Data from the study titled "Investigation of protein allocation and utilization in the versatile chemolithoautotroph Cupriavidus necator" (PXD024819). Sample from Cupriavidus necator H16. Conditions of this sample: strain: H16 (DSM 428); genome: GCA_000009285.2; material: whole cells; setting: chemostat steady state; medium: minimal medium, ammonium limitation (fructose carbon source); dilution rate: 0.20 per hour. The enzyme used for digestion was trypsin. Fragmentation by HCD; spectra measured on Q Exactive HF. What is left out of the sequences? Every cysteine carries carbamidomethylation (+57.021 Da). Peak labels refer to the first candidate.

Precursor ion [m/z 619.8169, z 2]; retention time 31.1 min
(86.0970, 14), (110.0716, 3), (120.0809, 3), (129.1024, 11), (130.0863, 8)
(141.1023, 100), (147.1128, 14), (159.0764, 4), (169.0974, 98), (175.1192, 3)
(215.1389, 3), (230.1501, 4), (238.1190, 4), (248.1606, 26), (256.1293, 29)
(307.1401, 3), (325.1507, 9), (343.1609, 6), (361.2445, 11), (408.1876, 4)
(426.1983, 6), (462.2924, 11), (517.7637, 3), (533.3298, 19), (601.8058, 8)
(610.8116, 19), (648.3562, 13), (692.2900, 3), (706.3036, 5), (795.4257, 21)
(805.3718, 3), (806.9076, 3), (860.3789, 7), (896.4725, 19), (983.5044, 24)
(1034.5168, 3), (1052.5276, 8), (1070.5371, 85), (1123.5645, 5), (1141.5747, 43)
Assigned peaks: a2 141.1023, b2 169.0974, y10 1070.5371, y11 1141.5747, b3 256.1293, y2 248.1606, y9 983.5044, y7 795.4257, precursor-H2O++ 610.8116, y5 533.3298, y8 896.4725, y1 147.1128, L/I immonium 86.0970, y6 648.3562, y3 361.2445, y1-H2O 129.1024, y4 462.2924, b4-H2O 325.1507, y1-NH3 130.0863, y10-H2O 1052.5276, b9-H2O 860.3789, b5-H2O 426.1983, b4 343.1609, b7 706.3036, y11-H2O 1123.5645, y2-H2O 230.1501, internal AS 159.0764, b3-H2O 238.1190, internal TL 215.1389, F immonium 120.0809
Putative peptide: PASSTFDATLTK (99%)
Modifications: none; Share of listed intensity explained: 94%; Cleavages seen: 11 of 11; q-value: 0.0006; Measured neutral mass: 1237.619 Da; Peptide ends: one end was not made by the enzyme